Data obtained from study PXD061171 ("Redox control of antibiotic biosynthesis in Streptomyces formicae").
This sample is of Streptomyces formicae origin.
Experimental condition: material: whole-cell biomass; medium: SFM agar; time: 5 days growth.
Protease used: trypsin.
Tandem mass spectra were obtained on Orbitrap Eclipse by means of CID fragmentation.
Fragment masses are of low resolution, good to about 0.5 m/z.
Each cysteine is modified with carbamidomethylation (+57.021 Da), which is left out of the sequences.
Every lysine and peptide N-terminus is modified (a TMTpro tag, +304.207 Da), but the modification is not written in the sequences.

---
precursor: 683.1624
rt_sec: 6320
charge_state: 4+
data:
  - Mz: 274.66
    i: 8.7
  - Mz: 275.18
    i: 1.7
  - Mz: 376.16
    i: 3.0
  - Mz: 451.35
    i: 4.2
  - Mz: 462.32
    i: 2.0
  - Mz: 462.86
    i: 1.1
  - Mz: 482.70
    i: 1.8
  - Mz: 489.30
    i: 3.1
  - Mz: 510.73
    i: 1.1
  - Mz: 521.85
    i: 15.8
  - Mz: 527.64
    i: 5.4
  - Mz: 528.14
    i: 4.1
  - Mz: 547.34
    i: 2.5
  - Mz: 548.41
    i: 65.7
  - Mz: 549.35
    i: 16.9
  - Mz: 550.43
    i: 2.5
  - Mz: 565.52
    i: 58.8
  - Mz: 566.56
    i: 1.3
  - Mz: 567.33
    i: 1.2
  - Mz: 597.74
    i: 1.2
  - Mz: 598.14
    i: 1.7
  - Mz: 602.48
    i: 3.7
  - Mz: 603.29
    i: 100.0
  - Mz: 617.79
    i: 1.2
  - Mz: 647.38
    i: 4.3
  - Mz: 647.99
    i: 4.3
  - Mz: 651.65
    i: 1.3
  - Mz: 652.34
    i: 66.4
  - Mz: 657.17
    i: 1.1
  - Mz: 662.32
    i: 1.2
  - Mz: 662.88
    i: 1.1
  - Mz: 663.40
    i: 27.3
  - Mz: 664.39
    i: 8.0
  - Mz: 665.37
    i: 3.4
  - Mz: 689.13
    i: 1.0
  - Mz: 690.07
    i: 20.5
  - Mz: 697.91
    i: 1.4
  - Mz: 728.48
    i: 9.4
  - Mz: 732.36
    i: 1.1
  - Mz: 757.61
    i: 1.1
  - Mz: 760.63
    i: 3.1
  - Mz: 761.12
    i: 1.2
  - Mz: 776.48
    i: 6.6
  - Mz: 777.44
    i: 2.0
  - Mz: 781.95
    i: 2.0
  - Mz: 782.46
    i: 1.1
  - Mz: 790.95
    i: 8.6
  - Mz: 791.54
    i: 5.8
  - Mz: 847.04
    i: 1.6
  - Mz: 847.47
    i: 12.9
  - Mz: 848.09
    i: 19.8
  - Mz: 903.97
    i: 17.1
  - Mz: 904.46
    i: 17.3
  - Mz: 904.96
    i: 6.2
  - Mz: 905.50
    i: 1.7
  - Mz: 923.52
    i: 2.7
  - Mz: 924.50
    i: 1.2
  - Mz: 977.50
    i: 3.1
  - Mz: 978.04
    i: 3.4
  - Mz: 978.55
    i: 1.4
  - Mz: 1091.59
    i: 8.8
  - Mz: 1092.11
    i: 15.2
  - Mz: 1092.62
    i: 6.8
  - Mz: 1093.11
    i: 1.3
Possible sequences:
1. KDDQVVTSVLLFLDPK, 0.99
Elemental formula: C107[13C]21H212N22[15N]6O35
Mass error: +0.3 ppm
Explained intensity: 33%
Bond coverage: 8 of 15
Organism: Streptomyces formicae
Annotation: y(2)^2+ at 274.66, y(1) at 451.35, y(2) at 548.41, y(2) 13C at 549.35, b(6)^2+ at 647.38, y(3) at 663.40, y(3) 13C at 664.39, y(4) at 776.48, y(4) 13C at 777.44, b(9)^2+ at 790.95, b(10)^2+ at 847.47, b(11)^2+ at 904.46, y(5) at 923.52, y(5) 13C at 924.50, b(12)^2+ at 977.50, b(14)^2+ at 1092.11